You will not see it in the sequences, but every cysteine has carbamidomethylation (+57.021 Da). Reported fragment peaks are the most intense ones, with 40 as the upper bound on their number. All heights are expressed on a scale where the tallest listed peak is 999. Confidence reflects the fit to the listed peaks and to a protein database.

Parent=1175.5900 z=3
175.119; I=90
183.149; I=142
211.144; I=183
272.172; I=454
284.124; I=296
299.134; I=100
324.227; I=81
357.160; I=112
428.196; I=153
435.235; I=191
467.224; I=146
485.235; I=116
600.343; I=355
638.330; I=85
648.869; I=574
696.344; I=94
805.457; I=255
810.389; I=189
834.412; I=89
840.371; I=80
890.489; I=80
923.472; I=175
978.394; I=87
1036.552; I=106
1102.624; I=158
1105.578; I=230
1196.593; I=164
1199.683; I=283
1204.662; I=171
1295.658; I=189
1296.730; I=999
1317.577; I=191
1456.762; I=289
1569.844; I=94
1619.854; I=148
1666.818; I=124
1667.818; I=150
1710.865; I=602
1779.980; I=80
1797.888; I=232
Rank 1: AAPSVFIFPPSDEQLKSGTASVVCLLNNFYPR (0.90)
Share of listed intensity explained: 31%
Cleavages seen: 11 of 31
Order not shown by the fragments: A1-K16, G18-V22, N28-F29
Marked peaks: y1 +R = 175.119; y2 +P = 272.172; y3 +Y = 435.235; y5 +NF = 696.344; y6 +N = 810.389; y7 +L = 923.472; y8 +L = 1036.552; y9 +C = 1196.593; y10 +V = 1295.658; y15 = 1710.865; y16 +S = 1797.888; b31-H2O^2 = 1666.818
Probably mixed in: CTEEGKWSPELPVCAPIICPPPSIPTFATLR, charge 3, m/z 1175.25; its peaks: y7 = 805.457; b8 = 978.394; y10 = 1102.624; y11 = 1199.683; y12 = 1296.730; b11 = 1317.577; y13 = 1456.762; y14 = 1569.844; y16 = 1779.980

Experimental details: Taxonomy: Homo sapiens. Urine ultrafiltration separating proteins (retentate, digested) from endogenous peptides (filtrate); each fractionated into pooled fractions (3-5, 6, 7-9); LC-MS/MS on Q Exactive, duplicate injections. Recorded for this sample: material: urine; clinical group: healthy; extract: protein fraction (ultrafiltration retentate, digested); fraction: fraction 3-5; method: LC-MS/MS, Q Exactive. Fragmentation was done with HCD.